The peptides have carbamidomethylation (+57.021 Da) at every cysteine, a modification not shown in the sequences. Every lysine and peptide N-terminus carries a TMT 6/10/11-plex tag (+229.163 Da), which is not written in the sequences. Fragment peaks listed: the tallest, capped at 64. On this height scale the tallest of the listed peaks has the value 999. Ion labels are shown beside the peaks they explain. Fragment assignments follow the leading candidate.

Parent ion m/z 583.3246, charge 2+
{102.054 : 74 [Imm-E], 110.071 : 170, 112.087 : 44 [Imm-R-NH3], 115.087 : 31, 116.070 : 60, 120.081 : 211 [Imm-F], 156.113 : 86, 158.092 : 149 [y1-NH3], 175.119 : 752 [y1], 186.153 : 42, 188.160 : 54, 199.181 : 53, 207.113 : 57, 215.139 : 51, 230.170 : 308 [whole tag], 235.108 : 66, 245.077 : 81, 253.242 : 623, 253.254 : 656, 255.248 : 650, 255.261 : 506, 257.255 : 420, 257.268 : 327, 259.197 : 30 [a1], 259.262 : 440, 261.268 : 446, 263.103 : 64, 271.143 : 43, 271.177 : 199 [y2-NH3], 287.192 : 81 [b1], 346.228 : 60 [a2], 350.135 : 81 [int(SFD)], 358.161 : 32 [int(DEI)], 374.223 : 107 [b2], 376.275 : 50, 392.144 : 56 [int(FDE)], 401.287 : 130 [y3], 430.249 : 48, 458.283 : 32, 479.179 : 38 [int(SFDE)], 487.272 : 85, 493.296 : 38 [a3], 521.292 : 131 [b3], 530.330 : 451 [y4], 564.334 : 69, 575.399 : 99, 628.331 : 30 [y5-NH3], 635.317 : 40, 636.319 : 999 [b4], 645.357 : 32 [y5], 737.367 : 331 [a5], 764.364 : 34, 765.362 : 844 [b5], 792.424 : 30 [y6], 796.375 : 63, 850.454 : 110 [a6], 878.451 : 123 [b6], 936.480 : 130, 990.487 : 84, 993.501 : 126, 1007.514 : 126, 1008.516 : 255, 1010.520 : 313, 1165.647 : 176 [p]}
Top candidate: GSFDEILR
P(correct): 99%
Calculated mass: 1164.6342 Da; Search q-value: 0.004; Measured neutral mass: 1164.635 Da; Order taken from the database: none

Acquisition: The sample was obtained from Mytilus galloprovincialis. Experimental condition: material: oocytes; multiplexed conditions: seawater control, DMSO 1.5 M, ethylene glycol 1.5 M, each cryoprotectant with flash freezing or monitored slow freezing; fraction: 4. Cleaved with trypsin. Tandem mass spectra were obtained on LTQ Orbitrap Elite.